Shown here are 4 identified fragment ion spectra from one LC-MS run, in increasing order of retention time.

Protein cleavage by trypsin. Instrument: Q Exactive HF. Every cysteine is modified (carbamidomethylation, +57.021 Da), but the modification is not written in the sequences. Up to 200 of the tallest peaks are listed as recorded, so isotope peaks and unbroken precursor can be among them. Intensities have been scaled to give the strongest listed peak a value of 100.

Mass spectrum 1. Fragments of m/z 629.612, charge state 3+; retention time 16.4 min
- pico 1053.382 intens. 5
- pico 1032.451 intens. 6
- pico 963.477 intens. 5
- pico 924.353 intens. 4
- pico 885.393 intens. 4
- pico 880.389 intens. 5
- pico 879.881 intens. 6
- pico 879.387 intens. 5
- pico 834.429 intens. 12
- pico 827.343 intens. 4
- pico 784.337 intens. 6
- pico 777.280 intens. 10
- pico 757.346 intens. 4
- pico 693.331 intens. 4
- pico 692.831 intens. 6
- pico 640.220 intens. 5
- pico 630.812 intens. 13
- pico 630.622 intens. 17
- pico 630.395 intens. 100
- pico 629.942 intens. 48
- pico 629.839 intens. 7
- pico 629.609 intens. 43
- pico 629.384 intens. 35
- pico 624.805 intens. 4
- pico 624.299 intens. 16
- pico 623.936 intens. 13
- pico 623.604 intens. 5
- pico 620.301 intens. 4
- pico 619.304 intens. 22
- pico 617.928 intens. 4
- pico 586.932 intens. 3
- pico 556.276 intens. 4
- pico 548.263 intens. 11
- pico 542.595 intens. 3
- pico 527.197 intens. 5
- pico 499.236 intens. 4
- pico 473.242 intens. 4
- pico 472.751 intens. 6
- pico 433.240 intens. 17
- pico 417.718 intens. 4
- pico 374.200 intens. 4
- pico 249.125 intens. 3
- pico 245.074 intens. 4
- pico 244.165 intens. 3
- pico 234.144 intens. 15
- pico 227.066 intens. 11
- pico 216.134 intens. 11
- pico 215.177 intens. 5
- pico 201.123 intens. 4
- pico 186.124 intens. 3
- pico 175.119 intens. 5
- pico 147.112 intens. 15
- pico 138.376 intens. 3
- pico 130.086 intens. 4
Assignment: [+42.0106]-SDEEHHFESKADAGASK - high
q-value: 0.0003
Assignments: 130.086 is y1-NH3 | 147.112 is y1 | 216.134 is y2-H2O | 227.066 is b2-H2O | 234.144 is y2 | 245.074 is b2 | 374.200 is y8 2+ | 417.718 is y9 2+ | 433.240 is y5 | 473.242 is y10-H2O 2+ | 527.197 is b8 2+ | 548.263 is y6 | 619.304 is y7 | 623.604 is prec-H2O 3+ | 623.936 is prec-NH3 3+ | 624.299 is y12 2+ | 624.805 is y12 2+ iso1 | 629.609 is prec 3+ | 629.942 is prec 3+ iso1 | 640.220 is b5 | 692.831 is y13 2+ | 693.331 is y13 2+ iso1 | 757.346 is y14 2+ | 777.280 is b6 | 827.343 is b15 2+ | 834.429 is y9 | 879.387 is y16 2+ | 879.881 is y16 2+ iso1 | 880.389 is y16 2+ iso2 | 924.353 is b7 | 963.477 is y10 | 1053.382 is b8

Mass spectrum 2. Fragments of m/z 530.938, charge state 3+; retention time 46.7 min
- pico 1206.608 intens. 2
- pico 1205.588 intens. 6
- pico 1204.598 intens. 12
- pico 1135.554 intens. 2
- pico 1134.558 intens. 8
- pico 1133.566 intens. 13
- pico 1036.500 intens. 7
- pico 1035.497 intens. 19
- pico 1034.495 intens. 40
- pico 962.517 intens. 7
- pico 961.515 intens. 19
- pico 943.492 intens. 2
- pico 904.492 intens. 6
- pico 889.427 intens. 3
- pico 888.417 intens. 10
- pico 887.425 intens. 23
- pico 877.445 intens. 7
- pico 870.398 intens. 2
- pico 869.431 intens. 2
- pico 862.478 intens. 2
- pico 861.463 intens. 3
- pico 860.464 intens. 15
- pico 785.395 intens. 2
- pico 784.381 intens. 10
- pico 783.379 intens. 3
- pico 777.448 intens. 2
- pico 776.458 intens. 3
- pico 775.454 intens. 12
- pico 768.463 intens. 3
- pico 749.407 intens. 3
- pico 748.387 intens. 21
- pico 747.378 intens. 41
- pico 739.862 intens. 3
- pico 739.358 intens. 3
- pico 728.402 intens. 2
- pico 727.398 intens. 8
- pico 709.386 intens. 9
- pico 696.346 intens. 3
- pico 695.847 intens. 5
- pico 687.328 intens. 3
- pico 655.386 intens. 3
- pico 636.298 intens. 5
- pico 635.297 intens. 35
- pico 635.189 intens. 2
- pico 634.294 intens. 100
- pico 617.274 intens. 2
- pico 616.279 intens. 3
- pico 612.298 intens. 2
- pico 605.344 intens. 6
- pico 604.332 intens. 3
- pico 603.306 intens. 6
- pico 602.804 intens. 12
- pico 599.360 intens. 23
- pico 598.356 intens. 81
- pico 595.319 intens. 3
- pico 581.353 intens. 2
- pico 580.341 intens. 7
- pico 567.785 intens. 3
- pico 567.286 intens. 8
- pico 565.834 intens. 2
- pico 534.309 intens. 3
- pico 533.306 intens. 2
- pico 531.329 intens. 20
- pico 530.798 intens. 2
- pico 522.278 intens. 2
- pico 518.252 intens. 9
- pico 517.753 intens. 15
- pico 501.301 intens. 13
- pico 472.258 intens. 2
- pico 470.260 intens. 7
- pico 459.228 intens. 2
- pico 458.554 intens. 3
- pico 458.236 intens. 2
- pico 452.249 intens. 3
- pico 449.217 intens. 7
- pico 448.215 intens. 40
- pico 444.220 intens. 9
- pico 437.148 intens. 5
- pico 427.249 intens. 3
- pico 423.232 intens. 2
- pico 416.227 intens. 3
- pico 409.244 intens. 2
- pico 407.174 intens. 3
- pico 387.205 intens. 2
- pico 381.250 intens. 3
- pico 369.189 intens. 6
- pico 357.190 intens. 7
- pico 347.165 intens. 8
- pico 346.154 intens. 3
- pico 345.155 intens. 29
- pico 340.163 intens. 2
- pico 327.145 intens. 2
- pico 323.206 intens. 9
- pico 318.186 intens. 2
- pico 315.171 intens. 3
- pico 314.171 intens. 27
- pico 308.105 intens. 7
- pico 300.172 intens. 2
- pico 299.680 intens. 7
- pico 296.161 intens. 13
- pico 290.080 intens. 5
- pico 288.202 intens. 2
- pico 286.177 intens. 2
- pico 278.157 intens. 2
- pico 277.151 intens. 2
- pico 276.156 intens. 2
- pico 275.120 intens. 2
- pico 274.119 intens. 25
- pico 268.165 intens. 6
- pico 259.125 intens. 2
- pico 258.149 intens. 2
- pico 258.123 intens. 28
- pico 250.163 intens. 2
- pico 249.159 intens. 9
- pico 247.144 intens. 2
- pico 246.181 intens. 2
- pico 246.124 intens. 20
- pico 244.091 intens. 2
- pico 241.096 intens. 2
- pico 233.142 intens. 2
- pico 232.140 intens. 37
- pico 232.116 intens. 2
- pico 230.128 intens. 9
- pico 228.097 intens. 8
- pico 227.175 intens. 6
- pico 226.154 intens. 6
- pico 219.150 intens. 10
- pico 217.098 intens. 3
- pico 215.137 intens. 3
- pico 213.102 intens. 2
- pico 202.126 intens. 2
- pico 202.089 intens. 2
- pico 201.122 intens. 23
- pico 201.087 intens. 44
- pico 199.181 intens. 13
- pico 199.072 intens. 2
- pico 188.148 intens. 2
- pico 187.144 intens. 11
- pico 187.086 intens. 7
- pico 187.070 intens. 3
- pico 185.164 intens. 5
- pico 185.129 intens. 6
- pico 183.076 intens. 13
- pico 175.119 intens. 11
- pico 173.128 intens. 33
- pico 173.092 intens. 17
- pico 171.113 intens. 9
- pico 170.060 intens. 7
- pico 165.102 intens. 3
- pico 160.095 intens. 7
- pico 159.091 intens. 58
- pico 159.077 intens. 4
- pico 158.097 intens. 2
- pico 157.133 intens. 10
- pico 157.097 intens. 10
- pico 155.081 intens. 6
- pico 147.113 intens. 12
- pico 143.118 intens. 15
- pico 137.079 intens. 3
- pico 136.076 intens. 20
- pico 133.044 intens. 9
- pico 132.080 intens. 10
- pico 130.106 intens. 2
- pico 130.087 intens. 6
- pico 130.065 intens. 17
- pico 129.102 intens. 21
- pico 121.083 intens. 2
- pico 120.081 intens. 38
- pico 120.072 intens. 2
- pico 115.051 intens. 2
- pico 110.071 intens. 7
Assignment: ISWAVFCEPPKEK - high
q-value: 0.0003
Assignments: 120.081 is Imm-F | 121.083 is Imm-F iso1 | 129.102 is y1-H2O | 130.065 is y2-NH3 2+ | 130.087 is y1-NH3 | 130.106 is y1-H2O iso1 | 133.044 is Imm-C(cam) | 147.113 is y1 | 159.091 is Imm-W | 160.095 is Imm-W iso1 | 173.128 is a2 | 201.122 is b2 | 202.126 is b2 iso1 | 258.149 is y2-H2O | 276.156 is y2 | 299.680 is y5 2+ | 323.206 is int PPK | 327.145 is int SWA-H2O | 345.155 is int SWA | 357.190 is int WAV | 369.189 is b3-H2O | 387.205 is b3 | 407.174 is int VFC | 437.148 is int FCE | 444.220 is y7 2+ | 452.249 is int EPPK | 458.236 is b4 | 501.301 is y4 | 517.753 is y8 2+ | 518.252 is y8 2+ iso1 | 567.286 is y9 2+ | 567.785 is y9 2+ iso1 | 580.341 is y5-H2O | 598.356 is y5 | 599.360 is y5 iso1 | 602.804 is y10 2+ | 603.306 is y10 2+ iso1 | 687.328 is y11-NH3 2+ | 695.847 is y11 2+ | 696.346 is y11 2+ iso1 | 709.386 is y6-H2O | 727.398 is y6 | 728.402 is y6 iso1 | 739.358 is y12 2+ | 739.862 is y12 2+ iso1 | 870.398 is y7-NH3 | 887.425 is y7 | 1034.495 is y8 | 1035.497 is y8 iso1 | 1036.500 is y8 iso2 | 1133.566 is y9 | 1204.598 is y10

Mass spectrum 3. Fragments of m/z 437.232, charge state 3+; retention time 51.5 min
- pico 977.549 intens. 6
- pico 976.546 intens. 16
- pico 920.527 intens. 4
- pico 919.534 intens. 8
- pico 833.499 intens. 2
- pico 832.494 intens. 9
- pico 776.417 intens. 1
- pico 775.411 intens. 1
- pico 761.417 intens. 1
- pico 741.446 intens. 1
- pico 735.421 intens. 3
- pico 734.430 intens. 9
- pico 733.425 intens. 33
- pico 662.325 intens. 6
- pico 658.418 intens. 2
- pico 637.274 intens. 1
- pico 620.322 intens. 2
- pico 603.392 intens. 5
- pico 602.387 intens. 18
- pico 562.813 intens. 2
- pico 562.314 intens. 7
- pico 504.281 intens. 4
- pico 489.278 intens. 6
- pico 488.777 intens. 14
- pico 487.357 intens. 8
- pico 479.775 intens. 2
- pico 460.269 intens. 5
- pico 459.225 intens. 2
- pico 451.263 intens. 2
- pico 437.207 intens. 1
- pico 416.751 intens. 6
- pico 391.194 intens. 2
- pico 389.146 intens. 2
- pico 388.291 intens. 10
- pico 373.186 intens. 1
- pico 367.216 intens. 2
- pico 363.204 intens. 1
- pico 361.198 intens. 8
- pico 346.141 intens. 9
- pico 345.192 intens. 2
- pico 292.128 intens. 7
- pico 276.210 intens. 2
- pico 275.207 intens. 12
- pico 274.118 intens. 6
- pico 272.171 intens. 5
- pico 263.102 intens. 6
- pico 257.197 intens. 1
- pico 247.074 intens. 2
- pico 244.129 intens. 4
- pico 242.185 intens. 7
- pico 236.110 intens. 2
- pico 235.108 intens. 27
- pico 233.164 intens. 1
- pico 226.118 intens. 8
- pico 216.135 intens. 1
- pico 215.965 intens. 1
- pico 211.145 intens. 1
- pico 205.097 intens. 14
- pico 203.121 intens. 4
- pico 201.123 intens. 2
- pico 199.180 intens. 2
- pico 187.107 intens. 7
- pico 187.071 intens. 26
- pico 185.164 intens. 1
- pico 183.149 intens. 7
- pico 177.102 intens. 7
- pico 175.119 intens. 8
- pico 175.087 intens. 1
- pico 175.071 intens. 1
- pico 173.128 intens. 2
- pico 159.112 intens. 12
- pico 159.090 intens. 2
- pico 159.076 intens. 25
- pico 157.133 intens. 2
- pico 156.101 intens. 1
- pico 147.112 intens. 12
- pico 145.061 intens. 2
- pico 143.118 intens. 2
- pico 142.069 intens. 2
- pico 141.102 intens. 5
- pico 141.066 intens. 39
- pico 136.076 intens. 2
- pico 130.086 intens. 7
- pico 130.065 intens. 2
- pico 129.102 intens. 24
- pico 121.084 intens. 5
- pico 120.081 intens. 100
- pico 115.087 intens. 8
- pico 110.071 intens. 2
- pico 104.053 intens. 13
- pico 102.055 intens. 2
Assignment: ADFGSVMDVLKK - high
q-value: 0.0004
Assignments: 104.053 is Imm-M | 120.081 is Imm-F | 121.084 is Imm-F iso1 | 129.102 is y1-H2O | 130.086 is y1-NH3 | 145.061 is int GS | 147.112 is y1 | 159.076 is a2 | 159.112 is int SV-CO | 177.102 is int FG-CO | 187.071 is b2 | 187.107 is int SV | 205.097 is int FG | 226.118 is int GSV-H2O | 235.108 is int DF-CO | 236.110 is int DF-CO iso1 | 242.185 is int LK | 244.129 is int GSV | 247.074 is int MD | 257.197 is y2-H2O | 263.102 is int DF | 274.118 is int FGS-H2O | 275.207 is y2 | 276.210 is y2 iso1 | 292.128 is int FGS | 346.141 is int VMD | 367.216 is y6 2+ | 388.291 is y3 | 391.194 is int FGSV | 416.751 is y7 2+ | 451.263 is y8-H2O 2+ | 459.225 is int MDVL | 460.269 is y8 2+ | 479.775 is y9-H2O 2+ | 487.357 is y4 | 488.777 is y9 2+ | 489.278 is y9 2+ iso1 | 562.314 is y10 2+ | 562.813 is y10 2+ iso1 | 602.387 is y5 | 603.392 is y5 iso1 | 733.425 is y6 | 734.430 is y6 iso1 | 832.494 is y7 | 833.499 is y7 iso1 | 919.534 is y8 | 976.546 is y9 | 977.549 is y9 iso1

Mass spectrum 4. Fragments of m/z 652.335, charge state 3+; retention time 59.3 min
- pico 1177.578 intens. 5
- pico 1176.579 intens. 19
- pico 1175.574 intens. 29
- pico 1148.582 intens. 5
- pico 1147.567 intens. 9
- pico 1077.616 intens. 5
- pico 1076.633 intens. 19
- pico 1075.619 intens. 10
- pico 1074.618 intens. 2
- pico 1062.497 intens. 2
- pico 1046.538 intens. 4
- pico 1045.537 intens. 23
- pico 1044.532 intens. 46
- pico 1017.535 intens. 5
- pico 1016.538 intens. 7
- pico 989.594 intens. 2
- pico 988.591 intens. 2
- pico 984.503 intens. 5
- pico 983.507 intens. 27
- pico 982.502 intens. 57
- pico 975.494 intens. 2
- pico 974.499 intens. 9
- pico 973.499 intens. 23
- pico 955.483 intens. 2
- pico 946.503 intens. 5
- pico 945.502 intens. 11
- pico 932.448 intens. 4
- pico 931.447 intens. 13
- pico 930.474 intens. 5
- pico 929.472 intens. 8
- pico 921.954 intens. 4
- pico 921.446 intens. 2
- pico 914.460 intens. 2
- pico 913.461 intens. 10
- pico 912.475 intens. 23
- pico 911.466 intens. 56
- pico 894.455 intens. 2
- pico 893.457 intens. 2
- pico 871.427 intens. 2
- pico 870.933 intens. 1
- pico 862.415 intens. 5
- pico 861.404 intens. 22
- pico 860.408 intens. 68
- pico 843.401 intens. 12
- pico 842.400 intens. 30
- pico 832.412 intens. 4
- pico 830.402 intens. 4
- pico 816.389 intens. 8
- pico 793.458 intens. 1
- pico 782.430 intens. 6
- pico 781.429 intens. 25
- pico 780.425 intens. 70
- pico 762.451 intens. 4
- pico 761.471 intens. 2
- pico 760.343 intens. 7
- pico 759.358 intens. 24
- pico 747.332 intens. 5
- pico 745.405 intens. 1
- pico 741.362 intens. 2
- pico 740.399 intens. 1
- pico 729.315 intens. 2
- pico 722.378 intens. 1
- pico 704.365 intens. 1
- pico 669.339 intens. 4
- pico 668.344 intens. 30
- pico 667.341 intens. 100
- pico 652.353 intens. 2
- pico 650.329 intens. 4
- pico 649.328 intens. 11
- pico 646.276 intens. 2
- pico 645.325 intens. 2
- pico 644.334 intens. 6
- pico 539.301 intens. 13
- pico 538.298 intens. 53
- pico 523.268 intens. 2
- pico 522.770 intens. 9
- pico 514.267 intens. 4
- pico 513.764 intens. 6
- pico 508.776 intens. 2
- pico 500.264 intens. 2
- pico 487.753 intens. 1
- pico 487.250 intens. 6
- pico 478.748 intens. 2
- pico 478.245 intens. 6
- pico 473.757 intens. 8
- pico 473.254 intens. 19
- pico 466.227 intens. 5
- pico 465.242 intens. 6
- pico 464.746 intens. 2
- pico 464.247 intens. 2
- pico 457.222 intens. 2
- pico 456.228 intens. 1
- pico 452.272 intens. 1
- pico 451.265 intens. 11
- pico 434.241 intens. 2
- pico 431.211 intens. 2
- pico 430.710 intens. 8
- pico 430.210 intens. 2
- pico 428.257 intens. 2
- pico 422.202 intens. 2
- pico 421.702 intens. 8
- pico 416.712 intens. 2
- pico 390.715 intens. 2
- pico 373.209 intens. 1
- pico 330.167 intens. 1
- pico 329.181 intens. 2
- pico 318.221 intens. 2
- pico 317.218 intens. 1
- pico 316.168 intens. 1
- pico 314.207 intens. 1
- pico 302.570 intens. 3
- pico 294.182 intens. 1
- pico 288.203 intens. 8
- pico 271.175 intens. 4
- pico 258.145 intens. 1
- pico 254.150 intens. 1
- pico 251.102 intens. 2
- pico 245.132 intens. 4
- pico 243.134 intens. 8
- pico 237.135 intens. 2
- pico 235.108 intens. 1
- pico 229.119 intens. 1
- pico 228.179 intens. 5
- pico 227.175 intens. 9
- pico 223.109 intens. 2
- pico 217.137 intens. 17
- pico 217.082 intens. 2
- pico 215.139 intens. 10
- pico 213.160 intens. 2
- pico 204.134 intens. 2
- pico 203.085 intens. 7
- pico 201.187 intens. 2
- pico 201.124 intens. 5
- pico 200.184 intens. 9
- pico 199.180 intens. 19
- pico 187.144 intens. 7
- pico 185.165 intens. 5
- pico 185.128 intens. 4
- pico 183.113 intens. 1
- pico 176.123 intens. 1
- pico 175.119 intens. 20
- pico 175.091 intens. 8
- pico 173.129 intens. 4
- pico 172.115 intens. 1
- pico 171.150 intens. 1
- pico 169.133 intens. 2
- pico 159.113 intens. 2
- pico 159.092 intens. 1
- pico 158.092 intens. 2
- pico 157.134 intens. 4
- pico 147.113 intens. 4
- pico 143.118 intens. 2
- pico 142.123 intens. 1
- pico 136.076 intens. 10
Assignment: LTGRSDETIAM[+15.9949]IEAYLR - high
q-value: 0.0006
Assignments: 136.076 is Imm-Y | 157.134 is int IA-CO | 158.092 is y1-NH3 | 175.119 is y1 | 176.123 is y1 iso1 | 185.128 is int IA | 187.144 is a2 | 215.139 is b2 | 235.108 is int AY | 243.134 is int IE | 254.150 is b3-H2O | 271.175 is y2-NH3 | 288.203 is y2 | 421.702 is b8-H2O 2+ | 422.202 is b8-H2O 2+ iso1 | 428.257 is b4 | 430.710 is b8 2+ | 431.211 is b8 2+ iso1 | 434.241 is y3-NH3 | 451.265 is y3 | 452.272 is y3 iso1 | 478.245 is b9-H2O 2+ | 478.748 is b9-H2O 2+ iso1 | 487.250 is b9 2+ | 487.753 is b9 2+ iso1 | 513.764 is b10-H2O 2+ | 514.267 is b10-H2O 2+ iso1 | 522.770 is b10 2+ | 523.268 is b10 2+ iso1 | 759.358 is b7 | 832.412 is a8 | 842.400 is b8-H2O | 843.401 is b8-H2O iso1 | 860.408 is b8 | 861.404 is b8 iso1 | 862.415 is b8 iso2 | 870.933 is y15 2+ | 871.427 is y15 2+ iso1 | 893.457 is y7-H2O | 911.466 is y7 | 912.475 is y7 iso1 | 945.502 is a9 | 946.503 is a9 iso1 | 955.483 is b9-H2O | 973.499 is b9 | 974.499 is b9 iso1 | 975.494 is b9 iso2 | 982.502 is y8 | 983.507 is y8 iso1 | 984.503 is y8 iso2 | 1016.538 is a10 | 1017.535 is a10 iso1 | 1044.532 is b10 | 1045.537 is b10 iso1 | 1046.538 is b10 iso2